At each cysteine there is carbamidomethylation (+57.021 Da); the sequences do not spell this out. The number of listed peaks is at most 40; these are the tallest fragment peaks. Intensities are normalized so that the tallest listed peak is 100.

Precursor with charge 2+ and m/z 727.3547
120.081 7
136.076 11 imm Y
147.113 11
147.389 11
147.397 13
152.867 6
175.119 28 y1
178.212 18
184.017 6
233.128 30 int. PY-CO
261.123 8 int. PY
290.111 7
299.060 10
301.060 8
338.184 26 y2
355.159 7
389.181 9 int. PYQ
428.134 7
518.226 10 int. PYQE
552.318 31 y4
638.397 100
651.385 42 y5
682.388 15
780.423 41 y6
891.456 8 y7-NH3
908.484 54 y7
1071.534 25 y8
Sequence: (pyro)-QSSPYQEVTIYR
Conf.: secure, 99%
Modified residues: cyclisation to pyroglutamate on the N-terminus
Theoretical neutral mass: 1452.6885 Da
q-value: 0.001

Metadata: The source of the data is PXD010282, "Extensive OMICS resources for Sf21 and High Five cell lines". Species listed for the study: Spodoptera frugiperda and Trichoplusia ni. Sample conditions: strain: High Five; material: cells; extract: tryptic peptides, high pH reversed-phase prefractionated; method: MaxQuant Andromeda peak list, HCD FTMS. Protein cleavage by trypsin. Processing: isotope clusters collapsed and converted to charge 1; other peaks left as measured.